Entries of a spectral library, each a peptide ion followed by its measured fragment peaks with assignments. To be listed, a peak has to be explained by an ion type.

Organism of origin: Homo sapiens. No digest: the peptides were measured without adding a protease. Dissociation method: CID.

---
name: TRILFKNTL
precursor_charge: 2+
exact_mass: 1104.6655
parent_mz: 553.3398
peaks:
  - [233.148, 5, "y2"]
  - [241.128, 8, "b2-NH3"]
  - [258.154, 6, "b2"]
  - [329.182, 12, "y3-H2O"]
  - [344.191, 5, "int. KNT"]
  - [428.263, 18, "b7-H2O 2+"]
  - [428.758, 21, "b7-NH3 2+"]
  - [437.268, 29, "b7 2+"]
  - [475.290, 13, "y4"]
  - [478.790, 15, "b8-H2O 2+"]
  - [484.324, 32, "b4"]
  - [487.799, 31, "b8 2+"]
  - [544.833, 100, "p-NH3 2+"]
  - [622.357, 10, "y5"]
  - [631.394, 49, "b5"]
  - [735.427, 5, "y6"]
  - [759.487, 66, "b6"]
  - [848.516, 5, "y7"]
  - [873.528, 10, "b7"]
Confidence: secure

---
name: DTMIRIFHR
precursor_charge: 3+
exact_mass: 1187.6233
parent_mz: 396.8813
peaks:
  - [189.087, 12, "a2"]
  - [217.082, 10, "b2"]
  - [312.178, 4, "y2"]
  - [330.111, 4, "b3-H2O"]
  - [358.539, 7, "y8 3+"]
  - [364.719, 5, "y5 2+"]
  - [390.878, 66, "p-H2O 3+"]
  - [421.261, 26, "y6 2+"]
  - [459.246, 3, "y3"]
  - [486.782, 100, "y7 2+"]
  - [537.300, 4, "y8 2+"]
Confidence: secure

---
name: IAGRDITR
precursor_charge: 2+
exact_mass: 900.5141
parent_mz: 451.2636
peaks:
  - [175.119, 51, "y1"]
  - [389.250, 83, "y3"]
  - [394.721, 9, "y7 2+"]
  - [398.248, 15, "b4"]
  - [442.263, 39, "p-H2O 2+"]
  - [504.274, 23, "y4"]
  - [513.278, 100, "b5"]
  - [700.375, 42, "y6-NH3"]
  - [709.396, 23, "b7-H2O"]
  - [771.410, 27, "y7-NH3"]
Confidence: probable